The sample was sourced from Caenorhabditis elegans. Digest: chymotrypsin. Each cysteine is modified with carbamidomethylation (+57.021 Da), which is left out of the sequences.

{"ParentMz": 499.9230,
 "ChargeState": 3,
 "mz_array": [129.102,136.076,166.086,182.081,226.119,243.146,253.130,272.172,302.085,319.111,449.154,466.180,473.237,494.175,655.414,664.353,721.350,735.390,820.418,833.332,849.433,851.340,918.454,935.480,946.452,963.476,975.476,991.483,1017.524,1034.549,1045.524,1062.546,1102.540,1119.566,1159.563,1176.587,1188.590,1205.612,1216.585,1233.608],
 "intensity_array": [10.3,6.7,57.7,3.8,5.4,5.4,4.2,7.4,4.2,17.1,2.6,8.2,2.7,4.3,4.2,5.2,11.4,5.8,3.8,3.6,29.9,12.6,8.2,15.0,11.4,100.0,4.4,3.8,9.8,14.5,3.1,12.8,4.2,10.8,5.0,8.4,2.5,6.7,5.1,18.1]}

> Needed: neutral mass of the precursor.
1496.747 Da, found by subtracting 1.00728 from the m/z and multiplying the difference by 3.

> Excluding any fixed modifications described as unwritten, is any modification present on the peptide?
No.

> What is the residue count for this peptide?
15 residues in total.

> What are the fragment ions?
166.09  y1 +F
664.35  b6
735.39  b7 +A
849.43  b8 +N
963.48  b9 +N
1062.55  b10 +V
1119.57  b11 +G
1176.59  b12 +G
1233.61  b13 +G
946.45  b9-17
473.24  b9-18^2
1045.52  b10-17
1102.54  b11-17
1159.56  b12-17
1216.59  b13-17
935.48  a9
1034.55  a10
1205.61  a13

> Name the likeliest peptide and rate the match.
LEHRGAANNVGGGVF (firm)

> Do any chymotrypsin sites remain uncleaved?
After L1; 1 in total.

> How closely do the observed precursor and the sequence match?
The computed m/z is 499.9234; the error is therefore -0.8 ppm.

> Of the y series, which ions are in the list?
y1.

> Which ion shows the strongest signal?
The peak at m/z 963.476 is b9: the first 9 residues (LEHRGAANN), charge 1+.